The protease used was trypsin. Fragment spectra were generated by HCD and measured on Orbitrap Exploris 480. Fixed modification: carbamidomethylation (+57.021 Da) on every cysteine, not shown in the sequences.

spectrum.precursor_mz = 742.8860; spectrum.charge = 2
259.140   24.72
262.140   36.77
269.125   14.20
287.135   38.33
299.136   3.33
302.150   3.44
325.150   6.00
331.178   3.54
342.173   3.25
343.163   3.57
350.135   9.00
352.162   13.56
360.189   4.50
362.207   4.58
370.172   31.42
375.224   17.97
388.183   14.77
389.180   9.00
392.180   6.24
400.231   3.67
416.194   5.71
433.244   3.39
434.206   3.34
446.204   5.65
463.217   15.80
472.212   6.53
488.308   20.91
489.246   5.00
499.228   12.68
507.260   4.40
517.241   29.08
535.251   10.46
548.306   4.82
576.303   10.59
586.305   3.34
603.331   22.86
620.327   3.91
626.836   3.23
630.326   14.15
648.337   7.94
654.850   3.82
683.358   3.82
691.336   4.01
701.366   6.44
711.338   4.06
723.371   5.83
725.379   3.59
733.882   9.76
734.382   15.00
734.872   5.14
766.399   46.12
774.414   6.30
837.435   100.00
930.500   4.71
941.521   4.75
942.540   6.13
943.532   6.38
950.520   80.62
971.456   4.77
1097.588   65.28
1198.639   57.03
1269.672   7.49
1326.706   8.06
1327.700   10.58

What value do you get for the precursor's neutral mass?
1483.757 Da, obtained as 2 × (m/z − 1.00728).

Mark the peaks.
* 259.140 = a4
* 262.140 = y2
* 269.125 = b4-H2O
* 287.135 = b4
* 350.135 = internal-AYD
* 360.189 = a5
* 362.207 = internal-TFL
* 370.172 = b5-H2O
* 375.224 = y3
* 388.183 = b5
* 392.180 = internal-YDL
* 433.244 = internal-ATFL
* 463.217 = internal-LAYD
* 488.308 = y4
* 507.260 = a6
* 517.241 = b6-H2O
* 535.251 = b6
* 586.305 = y5-NH3
* 603.331 = y5
* 630.326 = b7-H2O
* 648.337 = b7
* 654.850 = y12-H2O^2
* 683.358 = y13-H2O^2
* 701.366 = b8-H2O
* 733.882 = precursor-H2O^2
* 734.382 = precursor-H2O^2 13C
* 766.399 = y6
* 837.435 = y7
* 950.520 = y8
* 1097.588 = y9
* 1198.639 = y10
* 1269.672 = y11
* 1326.706 = y12
* 1327.700 = y12 13C

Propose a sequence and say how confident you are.
TGGATFLAYDLIDK
Assignment confidence: 99%
Next best: none found

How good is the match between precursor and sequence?
By calculation the m/z is 742.8852, which means an error of +1.1 ppm.

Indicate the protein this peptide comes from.
Elongation factor Tu 2 (tuf2, Q1D776), residues 39 to 52; it is shared, with other genes numbering 1.

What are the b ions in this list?
b4, b5, b6 and b7.